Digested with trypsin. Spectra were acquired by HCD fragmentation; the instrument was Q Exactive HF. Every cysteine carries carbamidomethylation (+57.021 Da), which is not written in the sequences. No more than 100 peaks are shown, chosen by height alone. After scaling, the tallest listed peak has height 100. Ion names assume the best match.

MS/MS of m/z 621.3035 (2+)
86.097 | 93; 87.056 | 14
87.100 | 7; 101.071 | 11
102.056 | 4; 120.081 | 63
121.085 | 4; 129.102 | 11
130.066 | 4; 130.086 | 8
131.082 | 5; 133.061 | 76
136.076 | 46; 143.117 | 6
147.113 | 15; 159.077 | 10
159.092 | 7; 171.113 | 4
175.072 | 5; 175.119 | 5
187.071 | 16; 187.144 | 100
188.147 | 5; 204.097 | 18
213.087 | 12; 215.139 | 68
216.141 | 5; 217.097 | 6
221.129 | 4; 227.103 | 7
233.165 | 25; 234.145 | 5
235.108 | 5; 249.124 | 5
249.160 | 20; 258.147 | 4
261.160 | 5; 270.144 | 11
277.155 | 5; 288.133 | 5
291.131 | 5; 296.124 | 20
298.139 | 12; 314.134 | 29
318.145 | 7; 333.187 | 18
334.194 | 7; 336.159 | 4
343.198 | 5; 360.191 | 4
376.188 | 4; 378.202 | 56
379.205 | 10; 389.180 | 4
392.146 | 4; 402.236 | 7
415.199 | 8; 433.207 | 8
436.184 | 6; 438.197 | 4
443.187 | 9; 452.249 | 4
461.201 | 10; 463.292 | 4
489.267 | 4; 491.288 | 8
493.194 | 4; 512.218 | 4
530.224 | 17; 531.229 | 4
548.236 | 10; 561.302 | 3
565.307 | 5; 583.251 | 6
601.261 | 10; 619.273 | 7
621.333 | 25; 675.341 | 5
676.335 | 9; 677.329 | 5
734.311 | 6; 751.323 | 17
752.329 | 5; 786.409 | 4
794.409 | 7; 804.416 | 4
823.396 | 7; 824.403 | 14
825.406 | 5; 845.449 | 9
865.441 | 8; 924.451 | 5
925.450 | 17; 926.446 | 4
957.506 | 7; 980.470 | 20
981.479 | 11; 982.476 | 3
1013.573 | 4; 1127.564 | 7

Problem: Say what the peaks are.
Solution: 133.061 is y1, 204.097 is y2, 291.131 is y3, 438.197 is y4, 751.323 is y7, 215.139 is b2, 378.202 is b3, 491.288 is b4, 804.416 is b7, 187.071 is y2-NH3, 734.311 is y7-NH3, 360.191 is b3-H2O, 786.409 is b7-H2O, 187.144 is a2, 463.292 is a4, 131.082 is SA-CO internal, 159.077 is SA internal, 213.087 is PD internal, 217.097 is FS-H2O internal, 221.129 is TF-CO internal, 235.108 is FS internal, 249.124 is TF internal, 249.160 is IY-CO internal, 277.155 is IY internal, 296.124 is PDT-H2O internal, 314.134 is PDT internal, 461.201 is PDTF internal, 548.236 is PDTFS internal, 619.273 is PDTFSA internal, 86.097 is immonium L/I, 87.056 is immonium N, 120.081 is immonium F, 136.076 is immonium Y, 87.100 is immonium L/I isotope, 121.085 is immonium F isotope, 188.147 is a2 isotope, 216.141 is b2 isotope, 379.205 is b3 isotope, 752.329 is y7 isotope

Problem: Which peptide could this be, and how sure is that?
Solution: {"TIYIPDTFSAN": "99%"}

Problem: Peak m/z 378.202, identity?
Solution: Peak m/z 378.202 -> b3: the first 3 residues (TIY), charge 1+.